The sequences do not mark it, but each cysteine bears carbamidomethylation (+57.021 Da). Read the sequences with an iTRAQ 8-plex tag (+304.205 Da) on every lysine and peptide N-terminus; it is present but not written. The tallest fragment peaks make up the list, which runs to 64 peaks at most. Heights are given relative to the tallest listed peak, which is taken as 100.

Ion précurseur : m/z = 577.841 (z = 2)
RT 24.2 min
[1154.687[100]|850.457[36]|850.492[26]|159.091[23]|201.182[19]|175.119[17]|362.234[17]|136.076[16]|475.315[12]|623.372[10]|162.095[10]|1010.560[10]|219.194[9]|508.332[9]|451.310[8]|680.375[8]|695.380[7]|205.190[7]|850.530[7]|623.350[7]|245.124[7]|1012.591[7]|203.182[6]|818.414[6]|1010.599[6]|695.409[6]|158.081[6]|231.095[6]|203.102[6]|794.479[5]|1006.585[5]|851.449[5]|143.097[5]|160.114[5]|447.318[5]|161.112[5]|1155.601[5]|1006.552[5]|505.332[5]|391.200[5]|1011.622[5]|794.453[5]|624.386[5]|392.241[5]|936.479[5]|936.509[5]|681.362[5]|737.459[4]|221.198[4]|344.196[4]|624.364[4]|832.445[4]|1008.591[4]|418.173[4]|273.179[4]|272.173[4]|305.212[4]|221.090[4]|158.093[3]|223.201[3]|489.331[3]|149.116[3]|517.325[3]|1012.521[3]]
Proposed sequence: GIYGVVSR (prob. 0.98)
Mods: only the fixed ones; Chemical formula: C45[13C]7H87N14[15N]O14; Monoisotopic mass: 1153.6762 Da; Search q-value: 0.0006; Protein match: Complement C5 (C5, A0ABI7X0N2); Location: 949-956; Taxon: Felis catus; Neutral mass: 1153.667 Da; Order not shown by the fragments: Y3-G4, V6-S7
Peaks accounted for: {"1154.687": "prec", "175.119": "y1", "362.234": "b1", "136.076": "imm. Y", "475.315": "b2", "680.375": "y6", "245.124": "y2-NH3", "695.409": "b4", "794.479": "b5", "447.318": "a2", "344.196": "y3-NH3", "305.212": "cleaved tag", "158.093": "y1-NH3"}

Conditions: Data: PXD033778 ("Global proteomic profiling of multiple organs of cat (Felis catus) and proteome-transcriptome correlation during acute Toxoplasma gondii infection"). The sample comes from Felis catus. Sample conditions: time: 7 days post-infection. The digestion used trypsin. Run on TripleTOF 5600.